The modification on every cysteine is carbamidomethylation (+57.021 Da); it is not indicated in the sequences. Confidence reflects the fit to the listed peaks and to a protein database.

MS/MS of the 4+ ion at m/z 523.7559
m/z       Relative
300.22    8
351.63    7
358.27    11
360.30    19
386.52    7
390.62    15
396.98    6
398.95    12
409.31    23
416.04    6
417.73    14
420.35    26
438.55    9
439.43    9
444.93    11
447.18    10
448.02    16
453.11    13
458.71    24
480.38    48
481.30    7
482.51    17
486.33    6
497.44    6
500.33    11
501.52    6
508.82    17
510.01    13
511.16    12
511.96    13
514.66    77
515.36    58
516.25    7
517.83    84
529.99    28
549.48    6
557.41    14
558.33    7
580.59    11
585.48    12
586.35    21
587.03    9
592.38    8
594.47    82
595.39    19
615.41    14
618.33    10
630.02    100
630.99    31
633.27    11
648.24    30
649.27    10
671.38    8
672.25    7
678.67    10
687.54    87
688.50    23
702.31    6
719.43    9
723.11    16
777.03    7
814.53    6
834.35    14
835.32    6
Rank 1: WMESNADAEVEDLKAQKK, very high
PTMs: none
Molecular formula: C89H142N24O32S
Monoisotopic mass: 2090.9943 Da
Precursor mass error: +0.1 ppm
Share of listed intensity explained: 43%
Backbone bonds with an ion: 7 of 17
Residues whose order the peaks leave open: W1-E3, S4-N5, E11-K18
Matched peaks:
mz,ion
447.18,b3
480.38,y8(2+)
517.83,b9(2+)
529.99,y9(2+)
549.48,y15(3+)
594.47,y10(2+)
630.02,y11(2+)
648.24,b5
649.27,b5 M+1
687.54,y12(2+)
702.31,b6-17
719.43,b6
723.11,y13(2+)
814.53,y15-18(2+)
834.35,b7
835.32,b7 M+1

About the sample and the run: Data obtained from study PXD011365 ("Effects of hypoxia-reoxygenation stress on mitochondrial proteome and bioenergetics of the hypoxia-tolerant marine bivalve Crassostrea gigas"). The biological material was derived from Magallana gigas. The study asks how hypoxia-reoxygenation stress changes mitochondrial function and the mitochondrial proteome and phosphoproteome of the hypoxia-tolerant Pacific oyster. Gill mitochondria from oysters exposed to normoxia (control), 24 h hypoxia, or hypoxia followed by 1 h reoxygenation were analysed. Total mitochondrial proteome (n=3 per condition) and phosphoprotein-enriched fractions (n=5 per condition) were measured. The sample: material: gill mitochondria; extract: phosphoprotein-enriched mitochondrial proteins. Digestion enzyme: trypsin. The fragment scans are low resolution (about ±0.5 m/z).